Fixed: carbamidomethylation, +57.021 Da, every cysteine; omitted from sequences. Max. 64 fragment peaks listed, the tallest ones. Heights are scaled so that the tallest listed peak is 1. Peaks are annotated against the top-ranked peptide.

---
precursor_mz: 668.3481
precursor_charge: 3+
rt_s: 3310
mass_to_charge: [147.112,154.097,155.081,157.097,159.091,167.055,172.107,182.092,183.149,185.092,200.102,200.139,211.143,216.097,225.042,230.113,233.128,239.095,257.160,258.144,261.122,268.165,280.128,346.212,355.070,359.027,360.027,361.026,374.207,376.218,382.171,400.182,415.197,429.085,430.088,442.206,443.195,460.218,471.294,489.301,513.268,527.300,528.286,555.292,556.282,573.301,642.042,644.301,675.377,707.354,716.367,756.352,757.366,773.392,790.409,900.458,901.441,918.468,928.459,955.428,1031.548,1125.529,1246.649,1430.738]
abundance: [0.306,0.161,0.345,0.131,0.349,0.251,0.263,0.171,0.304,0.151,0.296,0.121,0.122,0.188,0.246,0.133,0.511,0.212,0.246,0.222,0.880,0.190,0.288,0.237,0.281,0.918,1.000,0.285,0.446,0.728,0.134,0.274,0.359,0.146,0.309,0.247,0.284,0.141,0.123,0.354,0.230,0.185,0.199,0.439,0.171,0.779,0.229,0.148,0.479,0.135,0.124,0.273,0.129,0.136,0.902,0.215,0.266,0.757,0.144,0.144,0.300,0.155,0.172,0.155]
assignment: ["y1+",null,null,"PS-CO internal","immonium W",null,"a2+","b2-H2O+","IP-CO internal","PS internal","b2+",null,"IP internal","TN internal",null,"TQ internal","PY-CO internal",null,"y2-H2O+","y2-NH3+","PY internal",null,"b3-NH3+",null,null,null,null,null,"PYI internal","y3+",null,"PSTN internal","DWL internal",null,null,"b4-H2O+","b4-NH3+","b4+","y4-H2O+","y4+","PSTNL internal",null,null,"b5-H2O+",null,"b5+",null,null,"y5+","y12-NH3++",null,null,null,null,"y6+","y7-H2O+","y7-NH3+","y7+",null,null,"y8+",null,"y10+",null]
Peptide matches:
1. QAPYIPSTNLQDWLTQK - 0.99
Bond coverage: 11 of 16 | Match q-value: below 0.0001 | From protein: Nuclear receptor coactivator 4 (NCOA4, A0A8C0RPM4) | Residues: 247-263 | Organism: Canis lupus | Neutral mass: 2002.022 Da | Order taken from the database: Q1-A2, P3-Y4, P6-S7, T8-N9, T15-Q16

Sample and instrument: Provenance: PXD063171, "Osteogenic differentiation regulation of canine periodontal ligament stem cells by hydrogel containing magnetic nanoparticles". Species of origin: Canis lupus lupus. The study tests whether an injectable silk fibroin hydrogel containing magnetic nanohydroxyapatite and/or osteogenic growth peptide promotes osteogenic differentiation of canine periodontal ligament stem cells. Proteomics of cells cultured with the different hydrogel formulations was used to identify the signalling pathways involved. Experimental condition: material: periodontal ligament stem cells. Proteins were subjected to digestion with trypsin. Data were collected on Q Exactive.